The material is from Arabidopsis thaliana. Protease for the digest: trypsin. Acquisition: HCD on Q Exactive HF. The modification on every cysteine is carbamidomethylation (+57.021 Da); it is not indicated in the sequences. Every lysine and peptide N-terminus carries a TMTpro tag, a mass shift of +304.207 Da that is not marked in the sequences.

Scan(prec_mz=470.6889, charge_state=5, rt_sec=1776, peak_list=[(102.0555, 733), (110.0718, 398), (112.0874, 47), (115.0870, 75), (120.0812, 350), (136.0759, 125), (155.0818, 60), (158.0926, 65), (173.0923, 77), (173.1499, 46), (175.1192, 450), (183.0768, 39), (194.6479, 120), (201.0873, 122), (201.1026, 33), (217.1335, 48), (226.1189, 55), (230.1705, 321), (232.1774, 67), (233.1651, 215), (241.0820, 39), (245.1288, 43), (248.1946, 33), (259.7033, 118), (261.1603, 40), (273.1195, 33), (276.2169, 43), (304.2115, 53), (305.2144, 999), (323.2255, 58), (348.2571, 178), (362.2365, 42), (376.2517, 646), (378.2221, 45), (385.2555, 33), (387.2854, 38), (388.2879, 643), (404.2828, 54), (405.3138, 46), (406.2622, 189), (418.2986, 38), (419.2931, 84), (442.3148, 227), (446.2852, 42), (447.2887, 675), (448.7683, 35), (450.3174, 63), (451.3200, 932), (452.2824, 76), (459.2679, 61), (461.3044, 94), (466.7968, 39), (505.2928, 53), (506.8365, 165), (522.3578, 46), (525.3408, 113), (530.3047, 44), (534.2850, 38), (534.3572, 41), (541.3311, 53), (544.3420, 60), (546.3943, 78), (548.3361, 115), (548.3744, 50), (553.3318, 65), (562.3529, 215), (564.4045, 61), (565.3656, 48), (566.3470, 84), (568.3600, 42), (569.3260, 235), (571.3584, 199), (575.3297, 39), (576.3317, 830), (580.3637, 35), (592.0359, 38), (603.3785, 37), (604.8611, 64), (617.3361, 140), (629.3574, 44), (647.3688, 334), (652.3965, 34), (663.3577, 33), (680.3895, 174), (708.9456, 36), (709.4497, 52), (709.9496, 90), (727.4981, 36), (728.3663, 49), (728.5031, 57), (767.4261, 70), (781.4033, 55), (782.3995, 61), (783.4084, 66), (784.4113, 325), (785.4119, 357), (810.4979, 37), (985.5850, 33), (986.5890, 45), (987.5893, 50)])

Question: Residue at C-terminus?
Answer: Lysine (K)

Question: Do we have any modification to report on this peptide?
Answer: No, none to report.

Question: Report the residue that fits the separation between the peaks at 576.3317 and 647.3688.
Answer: A residue mass of 71.0371, that of alanine (A), matches the observed gap of 71.0371.

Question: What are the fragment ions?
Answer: 451.3200 is y1 | 442.3148 is y2^2 | 506.8365 is y3^2 | 571.3584 is y4^2 | 525.3408 is y5^3 | 568.3600 is y6^3 | 592.0359 is y7^3 | 987.5893 is y9^2 | 376.2517 is b1 | 447.2887 is b2 | 576.3317 is b3 | 647.3688 is b4 | 604.8611 is b6^2 | 562.3529 is y4-18^2 | 629.3574 is b4-18 | 348.2571 is a1 | 419.2931 is a2 | 548.3361 is a3 | 102.0555 is E immonium | 305.2144 is whole tag

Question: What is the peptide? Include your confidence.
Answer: AAEAEKEEKK
Estimated confidence: very high, 99%

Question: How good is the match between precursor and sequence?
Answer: The m/z should be 470.6884 in theory, so the error is +1.0 ppm.

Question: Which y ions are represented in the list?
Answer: y1, y2, y3, y4, y5, y6, y7 and y9.